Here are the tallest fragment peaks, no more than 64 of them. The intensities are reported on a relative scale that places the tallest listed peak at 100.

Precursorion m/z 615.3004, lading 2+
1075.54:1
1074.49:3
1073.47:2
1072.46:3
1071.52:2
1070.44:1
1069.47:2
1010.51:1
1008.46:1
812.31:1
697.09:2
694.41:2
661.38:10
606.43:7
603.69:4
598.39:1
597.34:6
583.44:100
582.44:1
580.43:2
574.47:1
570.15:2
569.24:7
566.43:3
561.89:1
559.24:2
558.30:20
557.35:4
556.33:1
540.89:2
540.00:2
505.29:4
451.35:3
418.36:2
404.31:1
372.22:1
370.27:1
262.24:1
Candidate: [+304.2071]-LQDC[+57.0215]M[+15.9949]SR [fairly confident]
Theoretical neutral mass: 1228.5865 Da | Precursor error: -0.2 ppm | Bonds covered: 1 of 6 | Residues the ladder does not order: L1-D3, C4-R7
Ions assigned:
m/z 569.24: y4
m/z 570.15: y4 M+1
m/z 606.43: parent-H2O++
m/z 661.38: b3

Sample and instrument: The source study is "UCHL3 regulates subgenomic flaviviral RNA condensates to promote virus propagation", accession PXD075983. The sample under study is from Homo sapiens. Proteins were cut into peptides with trypsin. Precursors were fragmented using CID; instrument: Q Exactive HF. Fragment tolerance: 0.5 m/z.